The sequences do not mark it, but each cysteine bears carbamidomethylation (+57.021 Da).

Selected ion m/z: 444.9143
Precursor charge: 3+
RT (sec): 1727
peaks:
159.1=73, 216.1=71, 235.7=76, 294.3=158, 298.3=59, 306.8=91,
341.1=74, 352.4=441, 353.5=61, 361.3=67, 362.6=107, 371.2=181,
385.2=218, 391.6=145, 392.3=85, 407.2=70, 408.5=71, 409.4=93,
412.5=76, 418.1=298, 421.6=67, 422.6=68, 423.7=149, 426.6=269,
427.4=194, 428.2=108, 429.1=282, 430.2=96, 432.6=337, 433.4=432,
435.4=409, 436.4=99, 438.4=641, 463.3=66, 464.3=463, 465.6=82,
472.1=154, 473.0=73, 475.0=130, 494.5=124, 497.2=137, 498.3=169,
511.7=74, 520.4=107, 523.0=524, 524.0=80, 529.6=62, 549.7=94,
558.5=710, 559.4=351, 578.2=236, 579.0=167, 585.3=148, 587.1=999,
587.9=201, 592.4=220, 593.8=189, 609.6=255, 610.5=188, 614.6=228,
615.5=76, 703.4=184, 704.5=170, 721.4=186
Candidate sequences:
* KQQLNEQGIFK 0.99
Modified residues: none; Molecular formula: C59H97N17O18; Theoretical neutral mass: 1331.7197 Da; Error: +1.0 ppm; Intensity explained: 21%; Bond coverage: 7 of 10; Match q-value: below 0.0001; Protein: Peptide methionine sulfoxide reductase MsrA 2 (msrA2, P65445); Protein positions: 114-124; Species: Staphylococcus aureus; Precursor neutral mass: 1331.721 Da; Order taken from the database: K1-Q3, F10-K11
Identified fragments:
464.3  y4
435.4  b7++
592.4  y5
385.2  b3
593.8  b10++ or y10-H2O++
721.4  y6
371.2  b6++
498.3  b4
294.3  y2
475.0  y8++
520.4  b9++
306.8  b5++
407.2  y3
361.3  y6++

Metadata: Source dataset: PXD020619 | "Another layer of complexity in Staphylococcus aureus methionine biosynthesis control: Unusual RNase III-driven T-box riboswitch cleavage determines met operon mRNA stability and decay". The sample was taken from Staphylococcus aureus subsp. aureus str. Newman. Recorded for this sample: strain: Newman; material: cells; medium: chemically defined medium without methionine; treatment: methionine addition after methionine deprivation; dose: 10 mM methionine; time: 240 min after methionine addition; method: Orbitrap Elite, label-free. Digested with trypsin. Dissociation method: CID. Expect fragment mass errors of up to 0.5 m/z.